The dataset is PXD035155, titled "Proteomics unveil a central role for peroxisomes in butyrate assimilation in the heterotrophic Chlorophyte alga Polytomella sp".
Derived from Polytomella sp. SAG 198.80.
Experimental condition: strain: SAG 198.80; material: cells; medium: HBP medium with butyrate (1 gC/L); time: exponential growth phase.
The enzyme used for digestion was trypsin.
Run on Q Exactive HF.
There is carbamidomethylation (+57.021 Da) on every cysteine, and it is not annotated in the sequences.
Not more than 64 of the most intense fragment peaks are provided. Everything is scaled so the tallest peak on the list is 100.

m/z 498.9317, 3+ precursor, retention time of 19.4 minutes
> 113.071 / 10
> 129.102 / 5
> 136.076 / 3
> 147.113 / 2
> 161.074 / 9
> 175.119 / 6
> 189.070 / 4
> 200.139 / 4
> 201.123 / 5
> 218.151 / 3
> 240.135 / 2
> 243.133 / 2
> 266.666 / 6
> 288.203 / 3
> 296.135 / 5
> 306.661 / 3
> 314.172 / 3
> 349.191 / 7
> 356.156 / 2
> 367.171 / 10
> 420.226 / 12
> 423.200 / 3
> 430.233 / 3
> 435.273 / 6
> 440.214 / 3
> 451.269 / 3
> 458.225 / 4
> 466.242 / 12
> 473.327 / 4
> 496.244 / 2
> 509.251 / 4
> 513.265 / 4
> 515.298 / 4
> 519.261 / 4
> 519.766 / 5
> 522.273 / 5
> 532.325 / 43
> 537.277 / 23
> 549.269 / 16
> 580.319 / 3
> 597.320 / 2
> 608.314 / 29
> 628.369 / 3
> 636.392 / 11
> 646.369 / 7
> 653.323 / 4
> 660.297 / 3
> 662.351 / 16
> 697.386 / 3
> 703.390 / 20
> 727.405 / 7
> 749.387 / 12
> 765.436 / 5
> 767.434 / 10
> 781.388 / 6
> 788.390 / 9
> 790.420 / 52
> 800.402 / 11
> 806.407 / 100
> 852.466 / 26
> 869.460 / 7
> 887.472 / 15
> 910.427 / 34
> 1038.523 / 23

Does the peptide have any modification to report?
No, none.

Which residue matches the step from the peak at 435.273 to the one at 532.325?
The two peaks differ by 97.052; this matches proline (P), residue mass 97.053.

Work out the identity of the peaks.
175.119 y1 +R, 288.203 y2 +L, 435.273 y3 +F, 532.325 y4 +P, 266.666 y4^2, 646.369 y5 +N, 703.390 y6 +G, 790.420 y7 +S, 887.472 y8 +P, 296.135 b3 +ASH, 367.171 b4 +A, 466.242 b5 +V, 537.277 b6 +A, 608.314 b7 +A, 515.298 y4-NH3, 869.460 y8-H2O, 519.261 b6-H2O, 580.319 a7, 240.135 internal-AAP, 356.156 internal-PSGN

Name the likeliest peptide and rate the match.
ASHAVAAPSGNPFLR, 0.99

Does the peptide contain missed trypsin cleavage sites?
None present.

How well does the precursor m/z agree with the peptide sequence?
Calc. m/z 498.9319, error -0.4 ppm.

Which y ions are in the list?
y1, y2, y3, y4, y5, y6, y7 and y8.

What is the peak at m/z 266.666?
The signal at m/z 266.666 is annotated y4^2: the last 4 residues (PFLR), charge 2+.